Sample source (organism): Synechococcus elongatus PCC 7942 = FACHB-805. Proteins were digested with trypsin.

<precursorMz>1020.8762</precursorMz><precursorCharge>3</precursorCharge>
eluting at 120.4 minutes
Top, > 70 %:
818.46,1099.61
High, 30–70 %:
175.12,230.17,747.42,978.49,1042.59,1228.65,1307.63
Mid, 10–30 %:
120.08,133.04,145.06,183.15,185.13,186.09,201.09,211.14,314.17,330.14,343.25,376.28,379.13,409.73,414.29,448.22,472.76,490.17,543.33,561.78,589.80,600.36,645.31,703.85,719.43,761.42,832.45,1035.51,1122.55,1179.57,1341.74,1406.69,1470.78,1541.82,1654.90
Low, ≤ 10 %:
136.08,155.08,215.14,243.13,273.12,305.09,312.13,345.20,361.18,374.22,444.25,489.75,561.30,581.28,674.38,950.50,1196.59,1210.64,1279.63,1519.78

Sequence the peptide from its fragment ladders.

The precursor at m/z 1020.8762 with charge 3+ has a neutral mass of 3059.607 Da.

y series read C-terminus first; origin at water plus a proton (19.018):
y1 175.12: +156.10 = R
y? 361.18: +186.06 = possibly W, or A + D, or E + G
y? 448.22: +87.04 = S
y? 561.30: +113.08 = L/I
y? 674.38: +113.08 = L/I
y? 761.42: +87.04 = S
y? 832.45: +71.03 = A
y? 1042.59: +210.14 = possibly L/I + P
y? 1099.61: +57.02 = G
y? 1228.65: +129.04 = E
y? 1341.74: +113.09 = L/I
y? 1470.78: +129.04 = E
y? 1541.82: +71.04 = A
y? 1654.90: +113.08 = L/I
Delta mass, final y ion to intact peptide (MH+): 1405.71 = a stretch of undetermined residues

Reading from the N-terminal end, the b series starts at a proton (1.007):
b1 343.25: +342.24 = L/I with the terminal +229.16
b2 414.29: +71.04 = A
b3 543.33: +129.04 = E
b4 600.36: +57.03 = G
b5 747.42: +147.06 = F
b6 818.46: +71.04 = A
b7 978.49: +160.03 = C(+57.02)
b8 1035.51: +57.02 = G
b9 1122.55: +87.04 = S
b10 1179.57: +57.02 = G
b11 1307.63: +128.06 = Q
b12 1406.69: +99.06 = V
b13 1519.78: +113.09 = L/I

Sequence with mass gaps: [+229.1629]-LAEGFAC[+57.0215]GSGQVLAELEG(210.14 Da)ASLLS(186.06 Da)R. Leu and Ile weigh the same, so both are written L.

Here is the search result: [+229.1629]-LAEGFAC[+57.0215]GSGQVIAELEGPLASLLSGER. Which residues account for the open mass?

210.14 Da is PL, whose residues add up to 210.137.
186.06 Da is GE, whose residues add up to 186.064.
The peptide's calculated mass is 3059.580 Da.

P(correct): 90%
Assigned peaks: 1099.61 [y11], 818.46 [b6], 1042.59 [y10], 747.42 [b5], 1228.65 [y12], 978.49 [b7], 1307.63 [b11], 175.12 [y1], 230.17 [intact tag], 761.42 [y7], 1541.82 [y15], 1406.69 [b12], 600.36 [b4], 1341.74 [y13], 1035.51 [b8], 832.45 [y8], 1179.57 [b10], 543.33 [b3], 448.22 [y4], 1122.55 [b9], 1470.78 [y14], 120.08 [imm(F)], 183.15 [int(PL-CO)], 133.04 [imm(C(cam))], 186.09 [int(GQ)], 1654.90 [y16], 201.09 [int(AE)], 414.29 [b2], 145.06 [int(GS)], 719.43 [a5], 343.25 [b1], 211.14 [int(PL)], 314.17 [int(IAE)], 330.14 [int(GSGQ)], 185.13 [int(IA)], 273.12 [int(SGQ)], 361.18 [y3], 561.30 [y5], 950.50 [a7], 243.13 [int(EL)], 674.38 [y6], 1519.78 [b13], 305.09 [int(C[+57.0215]GS)], 1210.64 [y12-H2O], 1279.63 [a11], 215.14 [int(EL-CO)], 155.08 [int(GP)]